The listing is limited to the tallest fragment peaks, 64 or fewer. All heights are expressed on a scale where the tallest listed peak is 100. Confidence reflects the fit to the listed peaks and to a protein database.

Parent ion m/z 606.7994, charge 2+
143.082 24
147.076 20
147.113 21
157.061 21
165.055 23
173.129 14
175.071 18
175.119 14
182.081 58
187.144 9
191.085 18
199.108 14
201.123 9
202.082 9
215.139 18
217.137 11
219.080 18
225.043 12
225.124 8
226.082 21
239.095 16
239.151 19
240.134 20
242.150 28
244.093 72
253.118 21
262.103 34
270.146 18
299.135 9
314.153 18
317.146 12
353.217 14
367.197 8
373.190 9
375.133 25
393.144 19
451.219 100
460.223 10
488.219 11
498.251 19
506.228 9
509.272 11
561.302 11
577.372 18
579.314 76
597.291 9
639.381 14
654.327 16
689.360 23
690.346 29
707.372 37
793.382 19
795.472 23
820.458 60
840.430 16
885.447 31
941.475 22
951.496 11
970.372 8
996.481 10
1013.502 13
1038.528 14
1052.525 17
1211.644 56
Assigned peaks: y1+ +Y 182.081; y2+ +A 253.118; y4+ +PT 451.219; y5+ +K 579.314; y6+ +Q 707.372; y7+ +L 820.458; y8+ +M 951.496; y9+ +S 1038.528; b2+ +SS 175.071; b3+ +S 262.103; b4+ +M 393.144; b5+ +L 506.228; y5-H2O+ 561.302; y6-H2O+ 689.360; y6-NH3+ 690.346; b2-H2O+ 157.061; b3-H2O+ 244.093; b4-H2O+ 375.133; b5-H2O+ 488.219; b10-H2O+ 1013.502; a2+ 147.076; int SM-CO 191.085; int PT 199.108; int SM 219.080; int LQ 242.150; int PTA 270.146; int MLQ 373.190; int SMLQ 460.223
Potential peptides:
* SSSMLQKPTAY, 0.99
Modifications: none
Error: -1.1 ppm
Matched intensity: 57%
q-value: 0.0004
Species: Mus musculus
Precursor neutral mass: 1211.584 Da
Cleavage: one end was not made by the enzyme

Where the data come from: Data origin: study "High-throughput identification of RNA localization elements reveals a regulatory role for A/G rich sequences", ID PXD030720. The sample was sourced from Mus musculus. Recorded for this sample: material: RNA pull-down eluate from differentiated neuronal cell lysate; extract: desthiobiotinylated RNA affinity purification. The proteins were cleaved with trypsin. Spectrometer: Q Exactive HF. Fragment m/z values are singly charged equivalents where a charge could be assigned, and as recorded otherwise.